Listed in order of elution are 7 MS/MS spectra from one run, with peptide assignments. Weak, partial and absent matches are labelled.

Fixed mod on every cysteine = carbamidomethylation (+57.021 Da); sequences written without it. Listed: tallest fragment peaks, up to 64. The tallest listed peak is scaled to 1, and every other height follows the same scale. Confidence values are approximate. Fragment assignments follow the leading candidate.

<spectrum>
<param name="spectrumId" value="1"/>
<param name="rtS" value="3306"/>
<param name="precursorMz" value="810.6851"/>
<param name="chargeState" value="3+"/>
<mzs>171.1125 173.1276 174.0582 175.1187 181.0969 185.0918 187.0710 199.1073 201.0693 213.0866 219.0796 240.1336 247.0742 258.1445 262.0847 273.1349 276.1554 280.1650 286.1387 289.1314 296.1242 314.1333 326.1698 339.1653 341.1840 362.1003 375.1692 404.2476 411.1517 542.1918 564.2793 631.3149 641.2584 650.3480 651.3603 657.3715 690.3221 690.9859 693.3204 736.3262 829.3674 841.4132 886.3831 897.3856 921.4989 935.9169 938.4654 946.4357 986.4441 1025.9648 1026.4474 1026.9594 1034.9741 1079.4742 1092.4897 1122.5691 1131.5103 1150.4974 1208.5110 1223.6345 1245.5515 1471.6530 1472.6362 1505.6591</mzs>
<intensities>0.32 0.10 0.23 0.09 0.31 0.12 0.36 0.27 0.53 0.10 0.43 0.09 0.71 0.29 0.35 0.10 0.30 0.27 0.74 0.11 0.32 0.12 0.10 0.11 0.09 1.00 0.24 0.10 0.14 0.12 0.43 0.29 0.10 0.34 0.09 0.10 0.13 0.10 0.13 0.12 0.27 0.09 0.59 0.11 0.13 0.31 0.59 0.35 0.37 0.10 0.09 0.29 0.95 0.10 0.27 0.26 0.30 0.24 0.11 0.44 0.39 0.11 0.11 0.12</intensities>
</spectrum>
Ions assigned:
- 171.11: internal PT-28
- 181.10: internal PT-18
- 185.09: internal DP-28
- 199.11: internal PT
- 213.09: internal DP
- 219.08: a(2)
- 247.07: b(2)
- 258.14: y(2)-18
- 276.16: y(2)
- 289.13: internal CK
- 296.12: internal DPT-18
- 314.13: internal DPT
- 362.10: b(3)
- 404.25: y(3)
- 542.19: b(5)-18
- 564.28: y(4)
- 641.26: b(6)-18
- 693.32: y(5)
- 736.33: y(11)^2+
- 829.37: y(12)^2+
- 886.38: y(13)^2+
- 935.92: y(14)^2+
- 986.44: y(15)^2+
- 1025.96: y(16)-18^2+
- 1026.45: y(16)-17^2+
- 1034.97: y(16)^2+
- 1092.49: y(17)^2+
- 1471.65: y(11)
Best match: MDDPTVNWSNERYEECKEK
Est. probability: 90%
Alternatives: none close

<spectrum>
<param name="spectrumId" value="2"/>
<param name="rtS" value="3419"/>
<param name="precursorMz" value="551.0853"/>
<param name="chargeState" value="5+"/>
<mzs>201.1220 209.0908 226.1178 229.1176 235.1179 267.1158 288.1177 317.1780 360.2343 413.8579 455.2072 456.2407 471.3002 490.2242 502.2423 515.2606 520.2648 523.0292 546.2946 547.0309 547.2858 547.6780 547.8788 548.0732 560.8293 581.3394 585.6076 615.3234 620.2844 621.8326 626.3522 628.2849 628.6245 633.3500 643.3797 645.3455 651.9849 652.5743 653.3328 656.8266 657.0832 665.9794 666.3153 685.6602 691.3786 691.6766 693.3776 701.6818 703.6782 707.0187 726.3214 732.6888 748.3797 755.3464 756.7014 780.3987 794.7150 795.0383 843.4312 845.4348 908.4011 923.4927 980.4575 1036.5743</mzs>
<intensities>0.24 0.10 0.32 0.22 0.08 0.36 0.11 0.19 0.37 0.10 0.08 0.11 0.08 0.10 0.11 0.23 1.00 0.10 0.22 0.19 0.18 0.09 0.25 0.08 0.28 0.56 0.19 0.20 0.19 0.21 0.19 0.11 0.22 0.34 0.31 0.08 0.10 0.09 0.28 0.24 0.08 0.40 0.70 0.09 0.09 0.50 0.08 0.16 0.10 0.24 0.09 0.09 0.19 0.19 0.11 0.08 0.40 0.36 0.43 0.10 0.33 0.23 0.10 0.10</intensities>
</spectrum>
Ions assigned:
- 317.18: y(5)^2+
- 360.23: y(3)
- 413.86: y(10)^3+
- 490.22: y(8)^2+
- 520.26: y(4)
- 547.68: prec-17^5+
- 547.88: prec-17^5+ 13C
- 620.28: y(10)^2+
- 626.35: b(6)-17
- 628.28: y(15)^3+
- 628.62: y(15)^3+ 13C
- 633.35: y(5)
- 643.38: b(6)
- 665.98: y(16)^3+
- 666.32: y(16)^3+ 13C
- 703.68: y(17)^3+
- 707.02: b(18)^3+
- 732.69: y(18)^3+
- 748.38: y(6)
- 794.72: y(20)^3+
- 908.40: y(7)
Best match: KKLDASILEDRDKPYACDICGKR
Est. probability: 99%
Alternatives: none close

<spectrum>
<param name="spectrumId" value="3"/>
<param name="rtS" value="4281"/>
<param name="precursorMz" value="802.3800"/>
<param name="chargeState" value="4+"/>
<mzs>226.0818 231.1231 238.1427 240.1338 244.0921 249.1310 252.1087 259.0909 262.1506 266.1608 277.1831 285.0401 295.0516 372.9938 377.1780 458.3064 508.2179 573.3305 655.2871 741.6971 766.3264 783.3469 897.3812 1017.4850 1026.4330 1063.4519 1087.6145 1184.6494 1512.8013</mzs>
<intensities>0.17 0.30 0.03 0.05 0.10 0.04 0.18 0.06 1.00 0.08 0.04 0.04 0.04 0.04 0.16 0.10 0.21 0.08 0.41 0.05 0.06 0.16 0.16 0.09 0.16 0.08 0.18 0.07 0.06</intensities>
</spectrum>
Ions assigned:
- 226.08: internal EN-18
- 238.14: b(4)-18^2+
- 244.09: internal EN
- 252.11: internal HN
- 262.15: y(2)
- 266.16: b(2)
- 377.18: y(3)
- 508.22: y(4)
- 655.29: y(5)
- 783.35: y(6)
- 897.38: y(7)
- 1026.43: y(8)
Best match: KHNLCGESEKEQIREDILENQFMDSR with an M+1 precursor
Est. probability: 80%
Alternatives: KHN[Deamidated]LCGESEKEQIREDILENQFMDSR (5%)
Deamidation and a 13C precursor both add about 1 Da.

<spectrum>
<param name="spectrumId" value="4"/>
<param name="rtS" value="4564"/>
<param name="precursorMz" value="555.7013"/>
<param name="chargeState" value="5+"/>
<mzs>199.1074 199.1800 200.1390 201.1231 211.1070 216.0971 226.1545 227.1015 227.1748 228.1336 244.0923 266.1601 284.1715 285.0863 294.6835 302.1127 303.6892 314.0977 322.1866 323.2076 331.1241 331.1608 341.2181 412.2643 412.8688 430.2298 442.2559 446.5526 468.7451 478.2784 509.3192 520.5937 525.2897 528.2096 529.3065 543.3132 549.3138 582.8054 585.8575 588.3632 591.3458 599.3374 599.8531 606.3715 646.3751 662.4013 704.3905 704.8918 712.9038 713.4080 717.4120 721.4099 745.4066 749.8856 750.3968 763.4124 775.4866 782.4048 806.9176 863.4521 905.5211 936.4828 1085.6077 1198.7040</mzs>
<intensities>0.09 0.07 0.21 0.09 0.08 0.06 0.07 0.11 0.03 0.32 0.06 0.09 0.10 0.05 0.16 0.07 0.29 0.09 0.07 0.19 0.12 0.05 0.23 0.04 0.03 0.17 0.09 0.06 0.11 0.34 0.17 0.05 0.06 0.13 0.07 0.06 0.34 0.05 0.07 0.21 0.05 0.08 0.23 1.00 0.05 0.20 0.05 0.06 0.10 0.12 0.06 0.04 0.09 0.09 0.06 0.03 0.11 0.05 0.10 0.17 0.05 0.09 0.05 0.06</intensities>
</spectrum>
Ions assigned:
- 199.11: internal PE-28
- 199.18: internal LL-28
- 200.14: a(2)
- 201.12: internal IS
- 211.11: b(2)-17
- 216.10: internal SQ
- 226.15: internal PK
- 227.10: internal PE
- 227.17: internal LL
- 228.13: b(2)
- 244.09: internal QD
- 266.16: y(2)-18
- 284.17: y(2)
- 302.11: internal WD
- 303.69: y(5)^2+
- 322.19: internal LAH
- 323.21: b(3)-18
- 331.12: internal SQD
- 341.22: b(3)
- 412.26: y(3)
- 468.75: y(8)^2+
- 509.32: y(4)
- 525.29: y(9)^2+
- 528.21: internal PEWD
- 582.81: y(10)^2+
- 591.35: b(11)-17^2+
- 599.85: b(11)^2+
- 606.37: y(5)
- 662.40: b(6)
- 704.39: b(13)-17^2+
- 704.89: b(13)-17^2+ 13C
- 712.90: b(13)^2+
- 713.41: b(13)^2+ 13C
- 721.41: y(6)
- 863.45: b(15)^2+
- 905.52: b(8)
- 936.48: y(8)
- 1198.70: b(11)
Best match: LNLLAHSRPPVPEWDISQDPPKHK
Est. probability: 99%
Alternatives: none close

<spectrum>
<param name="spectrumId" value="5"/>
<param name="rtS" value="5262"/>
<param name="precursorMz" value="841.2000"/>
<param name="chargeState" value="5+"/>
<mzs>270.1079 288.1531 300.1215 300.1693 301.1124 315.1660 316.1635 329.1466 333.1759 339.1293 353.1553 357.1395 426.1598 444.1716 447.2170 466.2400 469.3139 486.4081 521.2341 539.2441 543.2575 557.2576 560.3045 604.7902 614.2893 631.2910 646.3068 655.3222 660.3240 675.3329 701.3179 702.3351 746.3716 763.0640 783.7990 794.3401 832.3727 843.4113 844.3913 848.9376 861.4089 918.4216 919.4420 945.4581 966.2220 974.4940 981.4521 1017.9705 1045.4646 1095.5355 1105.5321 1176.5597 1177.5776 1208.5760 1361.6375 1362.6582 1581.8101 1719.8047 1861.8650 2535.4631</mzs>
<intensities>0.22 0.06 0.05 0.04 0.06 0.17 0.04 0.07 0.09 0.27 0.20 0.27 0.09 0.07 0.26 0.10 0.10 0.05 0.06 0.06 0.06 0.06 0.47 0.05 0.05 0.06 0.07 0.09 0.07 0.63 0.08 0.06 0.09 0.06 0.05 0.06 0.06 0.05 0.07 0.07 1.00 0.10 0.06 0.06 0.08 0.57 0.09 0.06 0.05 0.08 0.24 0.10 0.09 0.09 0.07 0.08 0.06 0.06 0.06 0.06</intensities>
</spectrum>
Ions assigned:
- 270.11: internal PDG
- 288.15: internal TVS
- 300.17: internal LW
- 301.11: internal DGQ
- 315.17: y(3)-18
- 333.18: y(3)
- 353.16: b(3)
- 357.14: internal SPDG
- 447.22: y(4)
- 466.24: b(4)
- 560.30: y(5)
- 604.79: b(11)^2+
- 646.31: b(12)-18^2+
- 655.32: b(12)^2+
- 660.32: b(6)
- 675.33: y(6)
- 746.37: b(14)-18^2+
- 843.41: y(7)-18
- 844.39: y(7)-17
- 861.41: y(7)
- 945.46: b(18)-18^2+
- 974.49: y(8)
- 981.45: b(9)
- 1017.97: b(20)-17^2+
- 1105.53: y(9)
- 1176.56: y(10)
- 1208.58: b(11)
- 1361.64: y(12)
Best match: TNHIGHTGYLNTVTVSPDGSLCASGGKDGQAMLWDLNEGK with an M+1 precursor
Est. probability: 90%
Alternatives: none close

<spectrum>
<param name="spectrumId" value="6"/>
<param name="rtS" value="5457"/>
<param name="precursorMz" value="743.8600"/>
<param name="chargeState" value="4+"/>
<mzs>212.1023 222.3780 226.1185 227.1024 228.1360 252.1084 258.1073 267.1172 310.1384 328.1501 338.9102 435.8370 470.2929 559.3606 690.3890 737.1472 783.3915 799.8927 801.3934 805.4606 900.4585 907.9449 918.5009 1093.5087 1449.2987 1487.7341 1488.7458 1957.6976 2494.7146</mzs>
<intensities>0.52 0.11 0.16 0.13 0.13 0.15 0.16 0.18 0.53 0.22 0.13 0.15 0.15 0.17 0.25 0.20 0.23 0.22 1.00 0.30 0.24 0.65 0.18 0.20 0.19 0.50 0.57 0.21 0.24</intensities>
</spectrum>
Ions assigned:
- 227.10: internal EP
- 310.14: internal EPT-18
- 328.15: internal EPT
- 470.29: b(4)
- 559.36: y(5)
- 690.39: y(6)
- 783.39: b(7)-18
- 799.89: y(14)-18^2+
- 801.39: b(7)
- 900.46: b(8)
- 907.94: y(16)^2+
- 918.50: y(8)
- 1487.73: y(13)
- 1488.75: y(13) 13C
Best match: DLKIESDVQ[Deamidated]EPTEPEDDLDIMLGNKK
Est. probability: 60%
Alternatives: DLKIESDVQEPTEPEDDLDIMLGNKK with an M+1 precursor (30%)
Deamidation and a 13C precursor both add about 1 Da.

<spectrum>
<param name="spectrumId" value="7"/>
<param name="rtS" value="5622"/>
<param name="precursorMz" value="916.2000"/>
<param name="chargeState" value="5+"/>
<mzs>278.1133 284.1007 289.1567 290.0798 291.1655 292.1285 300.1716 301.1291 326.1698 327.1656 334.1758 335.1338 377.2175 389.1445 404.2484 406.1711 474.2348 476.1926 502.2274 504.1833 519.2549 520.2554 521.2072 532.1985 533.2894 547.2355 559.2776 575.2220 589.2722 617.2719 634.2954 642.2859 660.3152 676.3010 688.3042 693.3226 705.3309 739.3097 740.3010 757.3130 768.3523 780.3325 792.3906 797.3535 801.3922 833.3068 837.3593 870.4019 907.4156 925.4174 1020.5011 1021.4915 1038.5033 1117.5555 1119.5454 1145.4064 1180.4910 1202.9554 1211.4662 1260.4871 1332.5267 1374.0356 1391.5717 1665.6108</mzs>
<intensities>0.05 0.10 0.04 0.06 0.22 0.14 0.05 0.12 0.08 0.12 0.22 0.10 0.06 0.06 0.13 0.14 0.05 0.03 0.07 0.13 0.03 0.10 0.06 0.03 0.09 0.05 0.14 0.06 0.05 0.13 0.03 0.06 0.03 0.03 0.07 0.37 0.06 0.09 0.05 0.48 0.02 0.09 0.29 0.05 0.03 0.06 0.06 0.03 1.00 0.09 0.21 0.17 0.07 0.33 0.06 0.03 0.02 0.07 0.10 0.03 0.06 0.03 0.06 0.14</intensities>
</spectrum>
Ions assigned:
- 278.11: internal NY
- 290.08: internal CE
- 291.17: y(3)
- 292.13: internal YGA
- 300.17: internal IW
- 301.13: internal WN
- 326.17: internal DPI
- 327.17: internal PQT
- 334.18: b(3)
- 335.13: internal NYG
- 389.14: internal VCE
- 404.25: y(4)
- 406.17: internal NYGA
- 520.26: b(4)
- 521.21: internal PGHND
- 532.20: internal TWED
- 533.29: y(5)
- 559.28: y(10)^2+
- 617.27: b(5)-17
- 634.30: b(5)
- 642.29: internal PQTWE
- 676.30: y(6)-17
- 693.32: y(6)
- 757.31: internal PQTWED
- 780.33: b(6)-17
- 792.39: y(7)
- 797.35: b(6)
- 837.36: b(7)-17
- 907.42: y(8)
- 925.42: b(8)
- 1020.50: y(9)
- 1038.50: b(9)
- 1117.56: y(10)
- 1180.49: y(21)-17^2+
- 1391.57: y(25)^2+
Best match: GYIWNYGAIPQTWEDPGHNDKHTGCCGDNDPIDVCEIGSK with an M+1 precursor
Est. probability: 90%
Alternatives: none close

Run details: The sample analysed here came from Homo sapiens. Recorded for this sample: material: cultured cells; fraction: HILIC fraction 13. Enzyme used for proteolysis: trypsin. Fragmentation used: HCD.